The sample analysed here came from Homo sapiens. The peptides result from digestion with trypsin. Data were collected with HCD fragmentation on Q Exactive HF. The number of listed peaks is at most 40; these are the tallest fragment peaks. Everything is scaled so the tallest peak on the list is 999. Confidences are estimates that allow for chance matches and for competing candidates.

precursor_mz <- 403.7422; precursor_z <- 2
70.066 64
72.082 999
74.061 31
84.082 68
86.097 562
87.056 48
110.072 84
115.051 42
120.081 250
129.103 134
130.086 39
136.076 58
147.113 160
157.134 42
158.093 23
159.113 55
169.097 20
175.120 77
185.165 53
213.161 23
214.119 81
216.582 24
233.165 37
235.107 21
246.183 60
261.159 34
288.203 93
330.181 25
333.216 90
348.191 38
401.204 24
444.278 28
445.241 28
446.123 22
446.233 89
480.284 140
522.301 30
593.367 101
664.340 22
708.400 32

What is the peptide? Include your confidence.
GGVIFSVK, high

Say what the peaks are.
y1 (147.113); y2 (246.183); y3 (333.216); y4 (480.284); y5 (593.367); b2 (115.051); b3 (214.119); y1-18 (129.103); y1-17 (130.086); a2 (87.056); int. VI-28 (185.165); int. VI (213.161); int. IF-28 (233.165); int. FS (235.107); int. IF (261.159); int. IFS-18 (330.181); int. IFS (348.191); imm(V) (72.082); imm(K-17) (84.082); imm(L/I) (86.097); imm(F) (120.081)

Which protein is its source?
ESF1 homolog (ESF1, Q9H501), residues 376 to 383.

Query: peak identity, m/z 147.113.
The peak at m/z 147.113 comes from y1, that is, the last residue (K), charge 1+.